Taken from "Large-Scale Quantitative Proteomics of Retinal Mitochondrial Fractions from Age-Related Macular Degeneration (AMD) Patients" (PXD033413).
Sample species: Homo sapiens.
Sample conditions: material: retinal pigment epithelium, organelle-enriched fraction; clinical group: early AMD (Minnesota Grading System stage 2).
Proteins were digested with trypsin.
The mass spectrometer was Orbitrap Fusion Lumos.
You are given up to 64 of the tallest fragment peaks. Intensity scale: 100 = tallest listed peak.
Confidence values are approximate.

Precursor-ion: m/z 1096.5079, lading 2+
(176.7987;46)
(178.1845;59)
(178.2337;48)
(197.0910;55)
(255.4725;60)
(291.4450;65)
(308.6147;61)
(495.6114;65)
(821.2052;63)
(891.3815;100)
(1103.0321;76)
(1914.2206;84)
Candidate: NDVSEEKDQKKPENEMSGK
ID confidence: uncertain
Peak identities: y8 = 891.3815